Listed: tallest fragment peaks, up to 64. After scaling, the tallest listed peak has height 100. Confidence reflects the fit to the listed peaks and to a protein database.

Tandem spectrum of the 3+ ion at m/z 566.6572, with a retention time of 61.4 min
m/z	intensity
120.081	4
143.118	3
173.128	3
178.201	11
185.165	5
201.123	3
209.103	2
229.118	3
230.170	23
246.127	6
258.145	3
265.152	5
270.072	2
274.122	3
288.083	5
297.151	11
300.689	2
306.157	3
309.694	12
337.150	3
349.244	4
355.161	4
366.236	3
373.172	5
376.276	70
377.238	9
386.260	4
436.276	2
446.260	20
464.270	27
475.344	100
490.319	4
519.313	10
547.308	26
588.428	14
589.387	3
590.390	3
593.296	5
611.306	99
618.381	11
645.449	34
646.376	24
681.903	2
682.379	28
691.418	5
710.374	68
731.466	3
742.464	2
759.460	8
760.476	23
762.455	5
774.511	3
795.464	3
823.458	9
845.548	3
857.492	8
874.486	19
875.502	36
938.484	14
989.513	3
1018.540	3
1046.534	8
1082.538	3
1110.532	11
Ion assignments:
120.081	F immonium
201.123	int. ID-CO
229.118	int. ID
230.170	tag ion
288.083	int. DN[Deamidated]G
349.244	a1
376.276	y1
377.238	b1
436.276	a2
446.260	b2-H2O
464.270	b2
475.344	y2
547.308	b3-CH4SO
588.428	y3
593.296	b3-H2O
611.306	b3
645.449	y4
646.376	b4-CH4SO
682.379	a4
710.374	b4
759.460	b5-CH4SO
760.476	y5
795.464	a5
823.458	b5
857.492	y6-H2O
874.486	b6-CH4SO
875.502	y6
938.484	b6
989.513	b7-CH4SO
1046.534	b8-CH4SO
1082.538	a8
1110.532	b8
Leading candidate: [TMT6plex]-FSM[Oxidation]VIDN[Deamidated]GIVK[TMT6plex] (confidence 99%)
Formula: C71[13C]8H130N14[15N]2O22S
Calculated monoisotopic mass: 1696.9475 Da
Mass error: +1.3 ppm
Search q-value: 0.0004
From protein: Peroxiredoxin-5, mitochondrial (Prdx5, P99029)
Position in protein: 177-187
Residues whose order the peaks leave open: none

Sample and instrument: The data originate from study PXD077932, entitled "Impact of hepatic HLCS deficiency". This sample is of Mus musculus origin. Experimental condition: run type: fraction series; material: liver; genotype: Hlcs floxed; time: 24 h fasted; tmt mix: eGFP-injected control and iCre-injected Hlcs liver knockout; fraction: 7. The peptides come from proteins digested with trypsin. Peptides were fragmented with HCD and the spectra were recorded on Orbitrap Fusion Lumos.